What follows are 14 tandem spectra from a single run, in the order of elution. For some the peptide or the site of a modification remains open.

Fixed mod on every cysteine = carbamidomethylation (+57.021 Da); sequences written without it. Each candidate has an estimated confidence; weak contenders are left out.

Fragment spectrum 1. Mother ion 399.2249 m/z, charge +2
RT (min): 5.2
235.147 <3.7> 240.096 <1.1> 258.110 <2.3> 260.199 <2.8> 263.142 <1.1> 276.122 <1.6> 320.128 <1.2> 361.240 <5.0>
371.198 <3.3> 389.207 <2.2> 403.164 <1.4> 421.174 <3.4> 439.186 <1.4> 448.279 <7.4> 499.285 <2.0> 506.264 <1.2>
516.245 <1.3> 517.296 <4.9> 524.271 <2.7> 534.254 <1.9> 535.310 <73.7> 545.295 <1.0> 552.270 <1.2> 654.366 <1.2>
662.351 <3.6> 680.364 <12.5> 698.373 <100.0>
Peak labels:
- 260.199: y2+ +LK
- 361.240: y3+ +T
- 448.279: y4+ +S
- 535.310: y5+ +S
- 698.373: y6+ +Y
- 263.142: b2+ +VY
- 517.296: y5-H2O+
- 680.364: y6-H2O+
- 235.147: a2+
- 258.110: int(SST-H2O)
- 276.122: int(SST)
- 389.207: int(SSTL)
- 439.186: int(YSST)
Candidate: VYSSTLK [0.95]
Modified residues: none
Precursor error: +2.7 ppm
Share of listed intensity explained: 89%

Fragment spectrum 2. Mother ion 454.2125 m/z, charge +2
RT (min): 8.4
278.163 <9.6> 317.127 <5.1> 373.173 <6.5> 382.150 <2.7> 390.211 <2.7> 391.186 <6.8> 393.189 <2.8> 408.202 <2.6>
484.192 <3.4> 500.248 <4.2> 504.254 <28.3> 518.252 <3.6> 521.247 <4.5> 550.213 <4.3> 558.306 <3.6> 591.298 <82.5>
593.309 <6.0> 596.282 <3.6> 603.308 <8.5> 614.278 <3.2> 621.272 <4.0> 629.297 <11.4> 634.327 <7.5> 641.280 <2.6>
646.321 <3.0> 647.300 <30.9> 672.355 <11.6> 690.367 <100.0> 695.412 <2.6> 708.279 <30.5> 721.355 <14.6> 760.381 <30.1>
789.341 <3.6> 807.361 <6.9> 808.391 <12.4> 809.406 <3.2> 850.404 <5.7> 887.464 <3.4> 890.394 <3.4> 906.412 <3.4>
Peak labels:
- 391.186: y3+ +EDK
- 591.298: y5+ +SI
- 690.367: y6+ +V
- 850.404: y7+ +C
- 317.127: b3+ +GCV
- 373.173: y3-H2O+
- 672.355: y6-H2O+
Candidate: GCVSIEDK [0.75]

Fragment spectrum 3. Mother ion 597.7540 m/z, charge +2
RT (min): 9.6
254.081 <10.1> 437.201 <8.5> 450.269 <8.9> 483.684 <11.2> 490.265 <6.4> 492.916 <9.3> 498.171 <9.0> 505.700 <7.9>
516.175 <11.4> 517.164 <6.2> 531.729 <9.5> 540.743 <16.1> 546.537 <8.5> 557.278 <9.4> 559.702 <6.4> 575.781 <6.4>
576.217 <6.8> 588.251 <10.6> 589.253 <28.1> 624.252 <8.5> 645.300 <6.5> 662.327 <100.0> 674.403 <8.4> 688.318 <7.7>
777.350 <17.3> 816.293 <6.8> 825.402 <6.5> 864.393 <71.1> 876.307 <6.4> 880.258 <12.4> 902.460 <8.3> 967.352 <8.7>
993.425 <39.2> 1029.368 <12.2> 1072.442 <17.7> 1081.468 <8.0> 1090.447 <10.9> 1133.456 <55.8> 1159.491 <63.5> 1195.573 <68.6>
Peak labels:
- 662.327: y5+
- 777.350: y6+ +D
- 864.393: y7+ +S
- 993.425: y8+ +E
- 540.743: y9++ +S
- 645.300: y5-NH3+
- 531.729: y9-H2O++
- 589.253: precursor-NH3++
Candidate: NSESDPDFQR [0.95]
Modified residues: none
Precursor error: -1.2 ppm
Share of listed intensity explained: 39%

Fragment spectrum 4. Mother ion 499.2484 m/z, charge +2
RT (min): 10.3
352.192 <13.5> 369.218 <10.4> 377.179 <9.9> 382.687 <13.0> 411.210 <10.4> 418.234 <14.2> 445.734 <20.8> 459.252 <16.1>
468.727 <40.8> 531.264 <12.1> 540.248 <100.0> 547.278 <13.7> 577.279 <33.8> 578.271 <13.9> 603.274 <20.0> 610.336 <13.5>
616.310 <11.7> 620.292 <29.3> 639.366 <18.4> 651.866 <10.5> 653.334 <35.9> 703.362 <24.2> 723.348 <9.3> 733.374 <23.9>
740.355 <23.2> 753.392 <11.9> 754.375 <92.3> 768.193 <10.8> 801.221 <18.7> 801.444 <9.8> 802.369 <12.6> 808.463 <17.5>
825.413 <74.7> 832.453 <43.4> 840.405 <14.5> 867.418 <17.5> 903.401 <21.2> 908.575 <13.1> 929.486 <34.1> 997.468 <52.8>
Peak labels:
- 377.179: y3+ +SDR
- 540.248: y4+ +Y
- 653.334: y5+ +L
- 754.375: y6+ +T
- 825.413: y7+ +A
Candidate: ATATLYSDR [0.95]
Modified residues: none
Precursor error: -5.4 ppm
Share of listed intensity explained: 32%

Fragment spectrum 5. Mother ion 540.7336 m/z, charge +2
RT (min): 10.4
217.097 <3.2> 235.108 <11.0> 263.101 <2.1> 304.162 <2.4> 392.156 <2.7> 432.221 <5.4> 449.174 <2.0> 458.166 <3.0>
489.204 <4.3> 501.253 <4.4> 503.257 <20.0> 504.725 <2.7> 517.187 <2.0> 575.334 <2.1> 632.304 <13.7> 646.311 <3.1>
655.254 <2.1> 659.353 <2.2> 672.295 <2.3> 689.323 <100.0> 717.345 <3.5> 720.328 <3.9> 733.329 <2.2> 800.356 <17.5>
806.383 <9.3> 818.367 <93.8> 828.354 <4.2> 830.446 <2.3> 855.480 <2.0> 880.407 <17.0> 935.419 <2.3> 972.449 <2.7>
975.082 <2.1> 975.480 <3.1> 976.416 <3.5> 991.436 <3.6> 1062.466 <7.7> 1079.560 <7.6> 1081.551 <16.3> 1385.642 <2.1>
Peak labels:
- 304.162: y2+ +ER
- 432.221: y3+ +Q
- 503.257: y4+ +A
- 632.304: y5+ +E
- 689.323: y6+ +G
- 818.367: y7+ +E
- 263.101: b2+ +DF
- 449.174: b4+ +EG
- 672.295: y6-NH3+
- 800.356: y7-H2O+
- 235.108: a2+
Candidate: DFEGEAQER [0.98]
Modified residues: none
Precursor error: +0.6 ppm
Share of listed intensity explained: 68%

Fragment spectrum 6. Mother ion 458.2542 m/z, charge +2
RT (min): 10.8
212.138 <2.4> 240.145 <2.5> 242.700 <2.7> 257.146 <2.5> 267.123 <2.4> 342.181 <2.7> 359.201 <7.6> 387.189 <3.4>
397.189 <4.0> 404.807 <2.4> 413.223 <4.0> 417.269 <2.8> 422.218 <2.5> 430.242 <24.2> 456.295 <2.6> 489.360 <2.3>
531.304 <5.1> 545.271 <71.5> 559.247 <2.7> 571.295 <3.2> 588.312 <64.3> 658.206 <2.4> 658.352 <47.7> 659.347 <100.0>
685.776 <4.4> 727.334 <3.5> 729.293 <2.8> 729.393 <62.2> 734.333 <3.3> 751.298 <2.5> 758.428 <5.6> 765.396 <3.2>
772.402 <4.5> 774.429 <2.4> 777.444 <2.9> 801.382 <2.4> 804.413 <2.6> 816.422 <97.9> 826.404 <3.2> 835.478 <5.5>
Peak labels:
- 359.201: y3+ +PSR
- 430.242: y4+ +A
- 545.271: y5+ +D
- 658.352: y6+ +L
- 729.393: y7+ +A
- 816.422: y8+ +S
- 342.181: y3-NH3+
- 387.189: int(SALD)
Candidate: VSALDAPSR [0.90]
Modified residues: none
Precursor error: +12.8 ppm
Share of listed intensity explained: 55%

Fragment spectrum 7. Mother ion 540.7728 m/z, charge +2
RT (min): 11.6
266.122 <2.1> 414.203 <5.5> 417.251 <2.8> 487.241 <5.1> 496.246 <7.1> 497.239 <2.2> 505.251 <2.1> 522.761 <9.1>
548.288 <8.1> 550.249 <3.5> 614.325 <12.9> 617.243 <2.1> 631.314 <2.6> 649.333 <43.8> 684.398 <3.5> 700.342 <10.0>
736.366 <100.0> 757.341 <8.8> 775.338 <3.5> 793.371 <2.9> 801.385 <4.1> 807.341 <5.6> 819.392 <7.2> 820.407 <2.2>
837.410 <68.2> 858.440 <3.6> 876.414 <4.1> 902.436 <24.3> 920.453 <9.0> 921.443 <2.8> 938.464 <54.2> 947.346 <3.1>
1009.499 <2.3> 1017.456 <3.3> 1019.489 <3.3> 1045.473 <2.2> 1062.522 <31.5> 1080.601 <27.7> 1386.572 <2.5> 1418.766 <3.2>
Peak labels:
- 417.251: y3+ +EIR
- 548.288: y4+ +M
- 649.333: y5+ +T
- 736.366: y6+ +S
- 837.410: y7+ +T
- 938.464: y8+ +T
- 1009.499: y9+ +A
- 505.251: y9++
- 631.314: y5-H2O+
- 819.392: y7-H2O+
- 920.453: y8-H2O+
- 921.443: y8-NH3+
- 496.246: y9-H2O++
- 414.203: b5-H2O+
- 775.338: b8-H2O+
Candidate: AATTSTMEIR [0.99]
Modified residues: none
Precursor error: +2.7 ppm
Share of listed intensity explained: 64%

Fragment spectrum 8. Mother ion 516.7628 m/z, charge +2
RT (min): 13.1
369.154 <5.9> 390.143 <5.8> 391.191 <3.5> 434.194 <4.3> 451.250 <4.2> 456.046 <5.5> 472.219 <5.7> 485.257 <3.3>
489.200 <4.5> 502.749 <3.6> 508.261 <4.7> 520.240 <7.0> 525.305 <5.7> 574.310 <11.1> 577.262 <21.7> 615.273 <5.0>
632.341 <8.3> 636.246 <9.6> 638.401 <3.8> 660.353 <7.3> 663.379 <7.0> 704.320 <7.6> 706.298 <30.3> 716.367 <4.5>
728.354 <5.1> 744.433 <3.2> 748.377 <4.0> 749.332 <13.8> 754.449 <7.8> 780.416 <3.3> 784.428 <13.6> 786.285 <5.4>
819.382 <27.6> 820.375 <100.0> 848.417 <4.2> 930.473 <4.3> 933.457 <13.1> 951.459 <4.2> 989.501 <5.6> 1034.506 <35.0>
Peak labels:
- 434.194: y4+
- 636.246: y6+ +DS
- 749.332: y7+ +I
- 820.375: y8+ +A
- 933.457: y9+ +I
Candidate: VIAIDSGDDK [0.90]
Modified residues: none
Precursor error: -2.4 ppm
Share of listed intensity explained: 33%

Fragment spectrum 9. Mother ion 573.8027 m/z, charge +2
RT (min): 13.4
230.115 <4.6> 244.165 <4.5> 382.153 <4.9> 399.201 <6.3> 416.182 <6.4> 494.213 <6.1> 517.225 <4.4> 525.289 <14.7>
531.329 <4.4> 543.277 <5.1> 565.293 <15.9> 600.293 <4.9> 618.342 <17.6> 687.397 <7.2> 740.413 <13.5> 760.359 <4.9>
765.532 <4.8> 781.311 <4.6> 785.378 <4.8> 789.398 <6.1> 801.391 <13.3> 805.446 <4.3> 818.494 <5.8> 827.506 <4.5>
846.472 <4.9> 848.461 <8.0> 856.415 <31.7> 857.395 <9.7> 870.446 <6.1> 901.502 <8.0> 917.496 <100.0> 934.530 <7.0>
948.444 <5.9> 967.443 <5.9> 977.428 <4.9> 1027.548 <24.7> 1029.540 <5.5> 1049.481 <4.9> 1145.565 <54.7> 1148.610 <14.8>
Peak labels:
- 244.165: y2+ +PK
- 618.342: y6+
- 846.472: y8+ +DI
- 917.496: y9+ +A
- 230.115: b2+ +TQ
- 416.182: b4+ +AD
- 1027.548: y10-H2O+
- 785.378: b8-NH3+
- 565.293: precursor-NH3++
Candidate: TQADISSVTPK [0.80]

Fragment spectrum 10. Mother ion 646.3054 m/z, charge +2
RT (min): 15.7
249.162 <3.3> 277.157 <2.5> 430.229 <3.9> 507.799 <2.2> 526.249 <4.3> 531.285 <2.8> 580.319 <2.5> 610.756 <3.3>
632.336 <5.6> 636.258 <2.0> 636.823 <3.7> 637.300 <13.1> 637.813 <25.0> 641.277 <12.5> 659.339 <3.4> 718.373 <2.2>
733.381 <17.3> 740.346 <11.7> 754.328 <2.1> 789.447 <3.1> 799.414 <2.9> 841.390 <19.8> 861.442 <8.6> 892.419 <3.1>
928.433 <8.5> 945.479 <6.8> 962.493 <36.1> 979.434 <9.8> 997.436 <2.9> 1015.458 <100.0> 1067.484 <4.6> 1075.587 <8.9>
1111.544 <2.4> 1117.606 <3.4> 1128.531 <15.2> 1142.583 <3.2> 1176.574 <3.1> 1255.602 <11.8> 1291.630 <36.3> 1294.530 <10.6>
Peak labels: no ion series assigned
Candidate: no confident match

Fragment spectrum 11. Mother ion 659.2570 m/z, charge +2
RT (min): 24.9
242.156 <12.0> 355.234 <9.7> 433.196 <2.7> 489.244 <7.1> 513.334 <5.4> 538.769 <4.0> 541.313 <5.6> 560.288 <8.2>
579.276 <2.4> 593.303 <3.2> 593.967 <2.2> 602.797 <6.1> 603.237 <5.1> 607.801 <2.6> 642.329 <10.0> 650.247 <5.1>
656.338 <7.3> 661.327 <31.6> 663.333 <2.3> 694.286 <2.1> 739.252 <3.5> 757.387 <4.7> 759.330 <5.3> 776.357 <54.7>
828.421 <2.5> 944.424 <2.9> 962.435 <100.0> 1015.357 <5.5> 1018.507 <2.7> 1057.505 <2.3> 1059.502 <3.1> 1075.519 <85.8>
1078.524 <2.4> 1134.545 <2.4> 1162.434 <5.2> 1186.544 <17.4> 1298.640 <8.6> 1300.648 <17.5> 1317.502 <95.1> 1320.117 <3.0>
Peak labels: no ion series assigned
Candidate: no confident match
Part of the spectrum fits: LQIWDTAGQER/2 at m/z 658.83, with b3+ 355.234, y4+ 489.244, b4+ 541.313, b5+ 656.338, y6+ 661.327, b6+ 757.387, y7+ 776.357, b7+ 828.421, y8+ 962.435, y9+ 1075.519

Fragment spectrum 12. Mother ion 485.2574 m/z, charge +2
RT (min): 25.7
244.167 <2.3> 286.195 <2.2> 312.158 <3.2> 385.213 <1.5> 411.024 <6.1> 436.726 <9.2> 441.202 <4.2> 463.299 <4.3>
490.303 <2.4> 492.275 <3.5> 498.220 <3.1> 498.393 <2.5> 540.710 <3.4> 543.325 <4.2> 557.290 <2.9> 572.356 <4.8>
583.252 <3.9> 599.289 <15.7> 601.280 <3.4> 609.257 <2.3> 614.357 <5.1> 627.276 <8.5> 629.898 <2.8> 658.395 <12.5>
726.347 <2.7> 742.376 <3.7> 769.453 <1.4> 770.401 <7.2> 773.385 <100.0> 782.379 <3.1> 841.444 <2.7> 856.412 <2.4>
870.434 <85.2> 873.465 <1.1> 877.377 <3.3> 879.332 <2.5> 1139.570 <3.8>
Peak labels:
- 244.167: y2+ +PK
- 543.325: y4+ +LW
- 773.385: y6+ +DD
- 870.434: y7+ +P
- 312.158: b3+ +VPD
- 726.347: b6+ +DLW
- 441.202: int(PDDL)
- 627.276: int(PDDLW)
Candidate: VPDDLWPK [0.75]

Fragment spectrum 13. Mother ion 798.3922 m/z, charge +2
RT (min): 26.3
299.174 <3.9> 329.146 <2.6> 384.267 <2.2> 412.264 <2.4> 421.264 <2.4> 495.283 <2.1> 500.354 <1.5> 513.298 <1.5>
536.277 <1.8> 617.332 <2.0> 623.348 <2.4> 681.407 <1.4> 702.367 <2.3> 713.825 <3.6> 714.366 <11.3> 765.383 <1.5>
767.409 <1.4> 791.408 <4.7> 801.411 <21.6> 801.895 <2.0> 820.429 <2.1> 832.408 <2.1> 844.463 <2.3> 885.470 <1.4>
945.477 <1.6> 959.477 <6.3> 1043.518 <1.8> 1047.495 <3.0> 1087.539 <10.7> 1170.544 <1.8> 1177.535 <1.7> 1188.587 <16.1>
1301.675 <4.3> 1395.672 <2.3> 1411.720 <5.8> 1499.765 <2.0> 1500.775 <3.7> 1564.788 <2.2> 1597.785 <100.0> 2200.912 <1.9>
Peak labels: no ion series assigned
Candidate: unassigned

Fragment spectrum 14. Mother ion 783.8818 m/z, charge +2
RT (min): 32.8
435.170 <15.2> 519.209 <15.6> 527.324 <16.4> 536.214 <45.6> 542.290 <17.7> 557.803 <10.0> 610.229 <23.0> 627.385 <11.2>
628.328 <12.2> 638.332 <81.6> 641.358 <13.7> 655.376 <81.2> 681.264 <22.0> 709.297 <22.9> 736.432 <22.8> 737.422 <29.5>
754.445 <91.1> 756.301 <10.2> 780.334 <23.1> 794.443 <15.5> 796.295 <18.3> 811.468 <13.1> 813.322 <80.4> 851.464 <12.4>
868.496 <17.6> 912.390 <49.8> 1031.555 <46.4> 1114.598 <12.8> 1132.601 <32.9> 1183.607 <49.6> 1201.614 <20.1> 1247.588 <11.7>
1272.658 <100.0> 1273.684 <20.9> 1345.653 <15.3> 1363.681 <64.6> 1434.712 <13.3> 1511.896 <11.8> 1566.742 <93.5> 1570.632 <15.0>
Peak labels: no ion series assigned
Candidate: none found

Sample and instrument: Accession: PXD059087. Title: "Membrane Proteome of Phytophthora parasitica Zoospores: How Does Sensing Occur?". In terms of species, the sample is from Phytophthora nicotianae. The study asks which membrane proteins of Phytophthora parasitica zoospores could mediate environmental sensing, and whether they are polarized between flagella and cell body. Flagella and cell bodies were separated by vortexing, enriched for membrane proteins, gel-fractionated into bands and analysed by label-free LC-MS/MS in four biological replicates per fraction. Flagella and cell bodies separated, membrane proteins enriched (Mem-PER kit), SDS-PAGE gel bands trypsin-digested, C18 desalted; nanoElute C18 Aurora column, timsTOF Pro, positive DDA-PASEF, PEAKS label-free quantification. Recorded for this sample: material: zoospore cell body membrane fraction; time: zoospore stage; medium: V8 liquid medium, then 2% water agar for 7 days, zoospores released in water; extract: membrane-enriched (Mem-PER), SDS-PAGE gel band in-gel tryptic digest. For digestion, trypsin was used. The experiment used timsTOF Pro as its mass spectrometer.